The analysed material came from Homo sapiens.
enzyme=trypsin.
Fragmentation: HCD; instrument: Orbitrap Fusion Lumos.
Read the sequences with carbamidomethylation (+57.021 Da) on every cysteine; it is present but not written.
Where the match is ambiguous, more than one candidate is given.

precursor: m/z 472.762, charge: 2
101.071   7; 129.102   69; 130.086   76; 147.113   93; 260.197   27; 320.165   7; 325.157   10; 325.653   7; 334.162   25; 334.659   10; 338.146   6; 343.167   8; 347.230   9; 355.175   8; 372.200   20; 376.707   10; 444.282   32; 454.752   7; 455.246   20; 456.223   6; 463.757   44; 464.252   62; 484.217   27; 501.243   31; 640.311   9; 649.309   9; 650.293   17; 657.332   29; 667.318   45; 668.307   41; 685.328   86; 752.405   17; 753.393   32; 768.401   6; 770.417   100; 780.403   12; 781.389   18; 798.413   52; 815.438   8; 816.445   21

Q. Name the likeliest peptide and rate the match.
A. QSREPSLK - high

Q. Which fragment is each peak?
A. [(147.11, "y1"), (260.20, "y2"), (347.23, "y3"), (444.28, "y4"), (372.20, "b3"), (501.24, "b4"), (685.33, "b6"), (343.17, "b6 2+"), (798.41, "b7"), (129.10, "y1-H2O"), (130.09, "y1-NH3"), (355.18, "b3-NH3"), (484.22, "b4-NH3"), (667.32, "b6-H2O"), (668.31, "b6-NH3"), (334.16, "b6-H2O 2+"), (780.40, "b7-H2O"), (781.39, "b7-NH3"), (101.07, "a1"), (657.33, "a6"), (770.42, "a7"), (463.76, "precursor-H2O 2+"), (464.25, "precursor-NH3 2+")]

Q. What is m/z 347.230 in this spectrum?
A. The peak at m/z 347.230 comes from y3, that is, the last 3 residues (SLK), charge 1+.